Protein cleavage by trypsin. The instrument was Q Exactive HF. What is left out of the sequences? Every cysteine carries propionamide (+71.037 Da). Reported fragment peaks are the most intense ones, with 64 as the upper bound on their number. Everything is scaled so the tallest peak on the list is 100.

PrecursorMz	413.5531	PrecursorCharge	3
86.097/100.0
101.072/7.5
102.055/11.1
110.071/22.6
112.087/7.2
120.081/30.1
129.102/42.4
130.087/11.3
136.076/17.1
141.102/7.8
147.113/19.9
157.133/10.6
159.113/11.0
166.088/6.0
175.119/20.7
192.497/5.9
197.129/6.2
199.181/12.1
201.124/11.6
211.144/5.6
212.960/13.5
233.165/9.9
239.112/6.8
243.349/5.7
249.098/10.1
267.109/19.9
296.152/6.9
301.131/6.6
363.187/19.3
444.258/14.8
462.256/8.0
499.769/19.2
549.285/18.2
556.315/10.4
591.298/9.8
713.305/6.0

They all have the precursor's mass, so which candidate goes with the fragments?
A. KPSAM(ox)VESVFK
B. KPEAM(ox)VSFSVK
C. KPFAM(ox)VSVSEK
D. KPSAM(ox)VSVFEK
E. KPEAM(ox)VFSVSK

Best fit: C
b and y ion matches: 2 for A, 1 for B, 7 for C, 1 for D and 1 for E.

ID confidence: almost certain
Assigned peaks:
| m/z | ion |
|---|---|
| 102.055 | imm E |
| 120.081 | imm F |
| 129.102 | y1-H2O |
| 130.087 | y1-NH3 |
| 147.113 | y1 |
| 296.152 | b5++ |
| 363.187 | y3 |
| 444.258 | b4 |
| 462.256 | y4 |
| 549.285 | y5 |
| 591.298 | b5 |